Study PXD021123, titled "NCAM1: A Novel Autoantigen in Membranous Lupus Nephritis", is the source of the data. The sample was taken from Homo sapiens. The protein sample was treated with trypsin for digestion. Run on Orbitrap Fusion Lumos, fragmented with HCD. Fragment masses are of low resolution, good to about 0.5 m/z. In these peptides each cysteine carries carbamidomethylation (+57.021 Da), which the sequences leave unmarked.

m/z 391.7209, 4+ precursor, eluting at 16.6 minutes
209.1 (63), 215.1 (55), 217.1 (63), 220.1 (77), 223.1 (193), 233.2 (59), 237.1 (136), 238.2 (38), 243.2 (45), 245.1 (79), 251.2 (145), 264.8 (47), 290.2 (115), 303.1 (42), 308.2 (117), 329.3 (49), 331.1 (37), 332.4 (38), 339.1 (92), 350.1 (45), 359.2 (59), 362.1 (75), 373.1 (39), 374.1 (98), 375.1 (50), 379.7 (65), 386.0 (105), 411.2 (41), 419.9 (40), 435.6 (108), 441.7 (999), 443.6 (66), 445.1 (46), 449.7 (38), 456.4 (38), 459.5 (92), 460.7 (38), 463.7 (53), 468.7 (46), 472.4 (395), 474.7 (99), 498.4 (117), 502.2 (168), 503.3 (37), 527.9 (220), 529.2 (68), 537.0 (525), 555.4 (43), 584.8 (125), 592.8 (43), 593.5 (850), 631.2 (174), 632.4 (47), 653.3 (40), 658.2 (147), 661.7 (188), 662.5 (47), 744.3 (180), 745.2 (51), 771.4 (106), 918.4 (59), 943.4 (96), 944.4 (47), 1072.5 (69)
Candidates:
- AAVHLEGK[+14.0157]IEQAQR, probability 65%
- AAVHLEGKIE[+14.0157]QAQR, probability 20%
Protein match: Vinculin (VCL, P18206)
Residues: 489-502
Taxon: Homo sapiens
Observed mass: 1562.854 Da
Peak assignments (first sequence): 303.1 = y2, 374.1 = y3, 502.2 = y4, 631.2 = y5, 744.3 = y6, 443.6 = y7 2+, 943.4 = y8, 472.4 = y8 2+, 1072.5 = y9, 537.0 = y9 2+, 593.5 = y10 2+, 661.7 = y11 2+, 441.7 = y11 3+, 474.7 = y12 3+, 498.4 = y13 3+, 527.9 = y9-H2O 2+, 584.8 = y10-NH3 2+ or y10-H2O 2+, 503.3 = y4 isotope, 632.4 = y5 isotope, 745.2 = y6 isotope, 944.4 = y8 isotope